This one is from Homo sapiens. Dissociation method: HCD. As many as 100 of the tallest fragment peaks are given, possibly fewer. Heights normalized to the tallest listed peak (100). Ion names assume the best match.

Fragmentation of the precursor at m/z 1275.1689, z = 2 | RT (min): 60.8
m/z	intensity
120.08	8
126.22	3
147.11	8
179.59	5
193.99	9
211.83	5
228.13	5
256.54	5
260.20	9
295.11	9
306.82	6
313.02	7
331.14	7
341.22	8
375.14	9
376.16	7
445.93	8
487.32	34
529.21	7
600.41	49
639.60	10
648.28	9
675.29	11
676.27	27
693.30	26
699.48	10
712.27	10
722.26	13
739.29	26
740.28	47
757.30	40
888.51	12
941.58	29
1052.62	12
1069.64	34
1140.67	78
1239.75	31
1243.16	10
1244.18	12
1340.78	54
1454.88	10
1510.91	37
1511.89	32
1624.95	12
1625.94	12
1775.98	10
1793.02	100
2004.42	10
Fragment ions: y1 (147.11) | y2 (260.20) | y4 (487.32) | y5 (600.41) | y6 (699.48) | y8 (941.58) | y9 (1069.64) | y10 (1140.67) | y11 (1239.75) | y12 (1340.78) | y14 (1510.91) | y15 (1624.95) | y17 (1793.02) | b4 (376.16) | b7 (757.30) | y9-NH3 (1052.62) | y17-NH3 (1775.98) | y17-NH3++ (888.51) | b7-CH4SO (693.30) | b7-H2O (739.29) | b7-NH3 (740.28) | parent-CH4SO++ (1243.16) | int QV (228.13) | int FM[+15.9949] (295.11) | int QVL (341.22) | imm. F (120.08)
Suggested sequence: FGGNSFM[+15.9949]PANGLTVAQNQVLNLIK
Confidence in the match: near certain
Alternative assignments: none
Modifications: oxidation on M7
Monoisotopic mass: 2548.3108 Da
Error: +4.9 ppm
Share of listed intensity explained: 75%
Organism: Homo sapiens
Measured neutral mass: 2548.323 Da